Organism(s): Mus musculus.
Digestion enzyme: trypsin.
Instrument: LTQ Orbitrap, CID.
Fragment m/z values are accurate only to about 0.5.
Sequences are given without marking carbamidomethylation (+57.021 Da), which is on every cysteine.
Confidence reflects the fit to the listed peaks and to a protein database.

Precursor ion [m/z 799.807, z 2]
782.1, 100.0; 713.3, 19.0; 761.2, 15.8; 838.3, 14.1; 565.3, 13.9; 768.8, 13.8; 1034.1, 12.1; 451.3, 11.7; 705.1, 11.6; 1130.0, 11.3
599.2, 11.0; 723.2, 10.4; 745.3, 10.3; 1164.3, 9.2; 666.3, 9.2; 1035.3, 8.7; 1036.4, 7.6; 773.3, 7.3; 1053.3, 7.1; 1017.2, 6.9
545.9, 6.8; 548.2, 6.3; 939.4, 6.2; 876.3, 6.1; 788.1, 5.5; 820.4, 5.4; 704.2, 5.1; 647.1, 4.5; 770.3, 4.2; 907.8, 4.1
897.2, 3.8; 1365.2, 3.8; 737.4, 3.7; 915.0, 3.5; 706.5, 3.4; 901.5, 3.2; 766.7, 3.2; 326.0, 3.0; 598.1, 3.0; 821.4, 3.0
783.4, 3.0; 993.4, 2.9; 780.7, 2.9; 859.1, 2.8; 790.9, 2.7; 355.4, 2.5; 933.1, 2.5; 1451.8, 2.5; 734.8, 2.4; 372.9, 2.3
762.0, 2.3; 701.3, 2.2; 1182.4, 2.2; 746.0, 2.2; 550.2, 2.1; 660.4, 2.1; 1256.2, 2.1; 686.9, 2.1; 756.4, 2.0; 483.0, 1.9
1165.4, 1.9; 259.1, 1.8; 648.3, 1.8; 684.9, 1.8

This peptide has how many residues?
14 amino acid residues.

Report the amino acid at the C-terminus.
Lysine, written K.

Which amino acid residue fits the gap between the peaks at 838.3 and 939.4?
The two peaks differ by 101.1; this matches threonine (T), residue mass 101.0.

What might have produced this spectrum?
(ac)-MNEENTDGTNGCSK, 99%

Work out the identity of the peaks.
451.3 y(4)
565.3 y(5)
666.3 y(6)
723.2 y(7)
838.3 y(8)
939.4 y(9)
1053.3 y(10)
1182.4 y(11)
713.3 y(13)^2
761.2 b(6)
876.3 b(7)
933.1 b(8)
1034.1 b(9)
548.2 y(5)-NH3
820.4 y(8)-H2O
1164.3 y(11)-H2O
859.1 b(7)-NH3
1017.2 b(9)-NH3
790.9 p-H2O^2
762.0 b(6) M+1
1035.3 b(9) M+1

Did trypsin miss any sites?
Zero.

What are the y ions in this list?
y4, y5, y6, y7, y8, y9, y10, y11 and y13.

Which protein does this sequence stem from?
Probable RNA-binding protein 46 (Rbm46, P86049), residues 1 to 14.